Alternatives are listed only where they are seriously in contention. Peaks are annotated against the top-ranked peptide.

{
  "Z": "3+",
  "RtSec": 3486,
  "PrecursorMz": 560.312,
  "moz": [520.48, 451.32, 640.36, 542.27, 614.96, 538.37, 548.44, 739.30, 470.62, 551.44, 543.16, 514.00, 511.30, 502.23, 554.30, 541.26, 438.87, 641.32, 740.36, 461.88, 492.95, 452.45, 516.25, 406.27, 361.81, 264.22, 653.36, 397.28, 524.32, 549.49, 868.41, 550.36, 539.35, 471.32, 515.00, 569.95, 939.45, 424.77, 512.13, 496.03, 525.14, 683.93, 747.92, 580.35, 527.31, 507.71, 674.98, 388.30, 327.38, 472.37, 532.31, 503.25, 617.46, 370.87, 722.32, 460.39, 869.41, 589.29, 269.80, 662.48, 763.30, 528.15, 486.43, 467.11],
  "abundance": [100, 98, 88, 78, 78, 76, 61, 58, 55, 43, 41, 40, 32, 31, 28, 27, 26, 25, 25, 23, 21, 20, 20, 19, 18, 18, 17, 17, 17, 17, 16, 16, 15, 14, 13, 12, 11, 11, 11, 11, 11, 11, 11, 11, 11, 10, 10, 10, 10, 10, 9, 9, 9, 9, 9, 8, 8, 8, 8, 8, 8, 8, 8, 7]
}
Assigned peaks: y(1)+ +K(tmtpro) (451.32) | y(2)+ +S (538.37) | y(2)++ (269.80) | y(3)+ +D (653.36) | y(3)++ (327.38) | y(4)+ +S (740.36) | y(5)++ +A (406.27) | y(7)++ +VE (520.48) | y(8)++ +V (569.95) | y(10)++ +DL (683.93) | y(11)++ +Q (747.92) | b(5)+ (541.26) | b(6)+ +V (640.36) | b(8)+ +VE (868.41) | b(9)+ +A (939.45) | b(10)++ +S (514.00) | b(12)++ +DS (614.96) | y(6)++ or b(9)++ (470.62) | p-H2O+++ (554.30) | y(1)+ M+1 (452.45) | y(2)+ M+1 (539.35) | b(6)+ M+1 (641.32) | b(8)+ M+1 (869.41)
Proposed sequence: LAQDLVVEASDSK(tmtpro)
Probability: 0.99
Mods: a TMTpro tag on K13
Chemical formula: C66[13C]7H124N16[15N]2O26
Protein match: Dystonin (DST, Q03001)
Residues: 5124-5136
Species: Homo sapiens
Residues the ladder does not order: L1-A2, D4-L5, V7-E8

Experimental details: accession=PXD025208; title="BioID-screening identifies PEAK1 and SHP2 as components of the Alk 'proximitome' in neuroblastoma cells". Biological source: Homo sapiens. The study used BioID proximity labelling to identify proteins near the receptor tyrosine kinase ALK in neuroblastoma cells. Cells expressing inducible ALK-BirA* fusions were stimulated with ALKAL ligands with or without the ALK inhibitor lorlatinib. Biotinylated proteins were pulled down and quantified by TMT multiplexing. Conditions of this sample: strain: neuroblastoma cell line expressing inducible ALK-BirA*; material: cells; extract: streptavidin pull-down of biotinylated proteins. Protein digestion was performed with trypsin. Fragmentation: CID; instrument: Orbitrap Fusion Lumos. Fragment masses are of low resolution, good to about 0.5 m/z.